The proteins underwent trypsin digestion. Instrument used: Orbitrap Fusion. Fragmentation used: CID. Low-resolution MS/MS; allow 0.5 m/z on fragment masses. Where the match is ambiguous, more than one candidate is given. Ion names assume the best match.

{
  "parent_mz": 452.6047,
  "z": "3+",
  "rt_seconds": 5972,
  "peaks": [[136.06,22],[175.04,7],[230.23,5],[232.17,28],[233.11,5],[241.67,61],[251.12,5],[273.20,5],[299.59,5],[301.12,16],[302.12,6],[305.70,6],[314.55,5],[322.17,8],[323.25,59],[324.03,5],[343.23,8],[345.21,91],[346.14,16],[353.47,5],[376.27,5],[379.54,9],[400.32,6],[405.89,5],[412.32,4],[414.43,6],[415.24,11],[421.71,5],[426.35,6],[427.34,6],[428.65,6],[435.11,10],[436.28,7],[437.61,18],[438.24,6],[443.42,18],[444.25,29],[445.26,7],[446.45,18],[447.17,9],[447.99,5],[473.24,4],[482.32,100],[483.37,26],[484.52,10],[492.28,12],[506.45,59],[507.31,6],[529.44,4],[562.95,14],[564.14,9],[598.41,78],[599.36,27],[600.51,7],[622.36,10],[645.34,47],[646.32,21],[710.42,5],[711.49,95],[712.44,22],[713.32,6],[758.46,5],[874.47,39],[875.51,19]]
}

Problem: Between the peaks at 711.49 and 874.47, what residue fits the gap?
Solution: They sit 162.98 apart, and that matches tyrosine (Y) (residue mass 163.06).

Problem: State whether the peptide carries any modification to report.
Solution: Yes, report a TMT 6/10/11-plex tag on the N-terminus.

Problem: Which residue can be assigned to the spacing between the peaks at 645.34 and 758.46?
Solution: It works out to 113.12, which fits leucine or isoleucine (L/I) (residue mass 113.08).

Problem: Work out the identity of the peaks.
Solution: y1+ +R 175.04, y2+ +G 232.17, y3+ +L 345.21, y4+ +H 482.32, y4++ 241.67, y5+ +Y 645.34, y5++ 323.25, y6+ +L 758.46, y6++ 379.54, b1+ +(+229.16)-L 343.23, b2+ +T 444.25, b4+ +PG 598.41, b5+ +L 711.49, b6+ +Y 874.47, b7++ +H 506.45, b8++ +L 562.95, b2-H2O+ 426.35, immonium Y 136.06, b2+ isotope 445.26, y4+ isotope 483.37, b4+ isotope 599.36, y5+ isotope 646.32, b5+ isotope 712.44, b6+ isotope 875.51

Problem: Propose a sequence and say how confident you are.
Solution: (+229.16)-LTPGLYHLGR [0.99]

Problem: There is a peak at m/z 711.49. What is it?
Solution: The ion observed at m/z 711.49 is b5+. It represents the first 5 residues (LTPGL), charge 1+.

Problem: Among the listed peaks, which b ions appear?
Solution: b1, b2, b4, b5, b6, b7 and b8.

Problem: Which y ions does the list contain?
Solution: y1, y2, y3, y4, y5 and y6.